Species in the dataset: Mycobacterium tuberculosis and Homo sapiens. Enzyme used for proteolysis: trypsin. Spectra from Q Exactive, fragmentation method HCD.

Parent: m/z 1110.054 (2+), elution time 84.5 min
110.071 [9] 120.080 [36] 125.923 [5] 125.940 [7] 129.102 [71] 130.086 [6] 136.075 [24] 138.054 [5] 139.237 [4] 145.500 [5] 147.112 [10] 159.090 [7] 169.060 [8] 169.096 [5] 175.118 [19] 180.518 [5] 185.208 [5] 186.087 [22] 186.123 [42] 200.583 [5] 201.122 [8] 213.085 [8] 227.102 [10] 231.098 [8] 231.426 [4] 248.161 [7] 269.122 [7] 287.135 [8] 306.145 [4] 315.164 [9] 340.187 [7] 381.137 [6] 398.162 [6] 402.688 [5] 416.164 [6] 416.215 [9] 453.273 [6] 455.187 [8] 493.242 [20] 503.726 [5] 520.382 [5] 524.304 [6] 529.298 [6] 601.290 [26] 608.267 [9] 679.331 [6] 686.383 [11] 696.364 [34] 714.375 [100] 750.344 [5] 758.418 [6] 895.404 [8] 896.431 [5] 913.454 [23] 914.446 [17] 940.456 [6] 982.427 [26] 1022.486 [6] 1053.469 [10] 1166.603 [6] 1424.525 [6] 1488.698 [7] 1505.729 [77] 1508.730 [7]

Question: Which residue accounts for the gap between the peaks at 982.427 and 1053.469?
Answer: A residue mass of 71.037, that of alanine (A), matches the observed gap of 71.042.

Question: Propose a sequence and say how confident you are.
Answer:
- GQTEGKIPELLASGMVDNMTK: 99%

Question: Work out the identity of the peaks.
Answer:
m/z 129.102: y1-H2O
m/z 130.086: y1-NH3
m/z 147.112: y1
m/z 169.060: b2-NH3
m/z 186.087: b2
m/z 186.123: internal GK
m/z 213.085: internal TE-H2O
m/z 227.102: internal PE
m/z 231.098: internal TE
m/z 248.161: y2
m/z 269.122: b3-H2O
m/z 287.135: b3
m/z 315.164: internal EGK
m/z 340.187: internal IPE
m/z 398.162: b4-H2O
m/z 416.215: internal TEGK
m/z 455.187: b5-H2O
m/z 493.242: y4
m/z 524.304: internal PELLA
m/z 601.290: b6
m/z 608.267: y5
m/z 686.383: a7
m/z 696.364: b7-H2O
m/z 714.375: b7
m/z 895.404: y8
m/z 940.456: b9
m/z 982.427: y9
m/z 1053.469: y10
m/z 1488.698: y14-NH3
m/z 1505.729: y14

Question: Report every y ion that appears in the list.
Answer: y1, y2, y4, y5, y8, y9, y10 and y14.

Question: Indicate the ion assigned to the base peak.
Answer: m/z 714.375 is identified as b7, representing the first 7 residues (GQTEGKI), charge 1+.

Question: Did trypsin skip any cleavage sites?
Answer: 1, located after K6.

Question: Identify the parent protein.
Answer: Leukocyte elastase inhibitor (SERPINB1, P30740, Homo sapiens), residues 138 to 158.